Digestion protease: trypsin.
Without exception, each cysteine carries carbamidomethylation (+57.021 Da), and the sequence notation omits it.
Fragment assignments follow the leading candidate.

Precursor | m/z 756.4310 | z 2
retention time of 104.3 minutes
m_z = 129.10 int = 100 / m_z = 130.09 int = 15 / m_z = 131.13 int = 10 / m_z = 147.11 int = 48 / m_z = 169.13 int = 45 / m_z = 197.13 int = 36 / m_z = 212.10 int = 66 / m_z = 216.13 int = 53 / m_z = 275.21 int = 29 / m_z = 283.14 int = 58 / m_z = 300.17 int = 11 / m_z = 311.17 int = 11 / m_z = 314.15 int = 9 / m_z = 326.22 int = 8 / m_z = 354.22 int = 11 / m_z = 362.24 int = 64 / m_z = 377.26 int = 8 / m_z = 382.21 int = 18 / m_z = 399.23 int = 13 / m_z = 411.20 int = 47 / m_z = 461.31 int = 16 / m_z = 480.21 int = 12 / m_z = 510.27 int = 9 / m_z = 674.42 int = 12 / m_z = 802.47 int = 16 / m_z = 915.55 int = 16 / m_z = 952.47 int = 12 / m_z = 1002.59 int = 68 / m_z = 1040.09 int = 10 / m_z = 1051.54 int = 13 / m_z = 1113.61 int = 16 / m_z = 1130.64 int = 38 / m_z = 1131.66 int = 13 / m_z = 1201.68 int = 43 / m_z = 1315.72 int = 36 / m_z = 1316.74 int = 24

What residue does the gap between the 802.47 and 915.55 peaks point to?
gap=113.08; residue=leucine or isoleucine (L/I); residue mass=113.08

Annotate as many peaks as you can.
129.10 -> y1-H2O, 130.09 -> y1-NH3, 147.11 -> y1, 169.13 -> a2, 197.13 -> b2, 212.10 -> internal-PN, 216.13 -> internal-SK, 275.21 -> y2, 283.14 -> internal-PNA, 311.17 -> b3, 314.15 -> internal-NAQ, 362.24 -> y3, 382.21 -> b4, 411.20 -> internal-PNAQ, 461.31 -> y4, 510.27 -> b5, 674.42 -> y6, 802.47 -> y7, 915.55 -> y8, 952.47 -> b9, 1002.59 -> y9, 1051.54 -> b10, 1113.61 -> y10-NH3, 1130.64 -> y10, 1201.68 -> y11, 1315.72 -> y12

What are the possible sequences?
VPNAQSLQNVVSKK
Probability: 0.99